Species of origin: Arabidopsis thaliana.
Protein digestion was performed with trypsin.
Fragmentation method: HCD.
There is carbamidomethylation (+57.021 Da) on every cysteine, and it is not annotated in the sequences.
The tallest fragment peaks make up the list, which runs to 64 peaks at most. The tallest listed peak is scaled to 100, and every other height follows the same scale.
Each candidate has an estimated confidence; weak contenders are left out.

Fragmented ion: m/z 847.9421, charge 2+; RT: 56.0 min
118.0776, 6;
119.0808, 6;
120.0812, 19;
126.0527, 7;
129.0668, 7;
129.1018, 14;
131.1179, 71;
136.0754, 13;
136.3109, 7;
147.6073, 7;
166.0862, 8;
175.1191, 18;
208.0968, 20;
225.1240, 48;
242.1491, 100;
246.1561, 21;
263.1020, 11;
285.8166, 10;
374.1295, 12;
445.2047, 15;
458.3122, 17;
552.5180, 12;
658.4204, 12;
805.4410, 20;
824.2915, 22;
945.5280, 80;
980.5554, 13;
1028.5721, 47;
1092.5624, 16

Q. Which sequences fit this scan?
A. LQFDVM(+15.99)GTETVLVAR (secure, 99%)

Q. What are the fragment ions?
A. 120.0812 -> imm F, 175.1191 -> y1, 225.1240 -> b2-NH3, 242.1491 -> b2, 246.1561 -> y2, 263.1020 -> internal-FD, 458.3122 -> y4, 658.4204 -> y6, 945.5280 -> y9, 1028.5721 -> y10-CH4SO, 1092.5624 -> y10

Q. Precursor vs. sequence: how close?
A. m/z calculated: 847.9427. Resulting error: -0.7 ppm.

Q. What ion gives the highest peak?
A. Ion: b2. m/z: 242.1491. Corresponds to the first 2 residues (LQ), charge 1+.

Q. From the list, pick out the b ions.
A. b2.

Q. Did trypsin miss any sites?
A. No missed sites.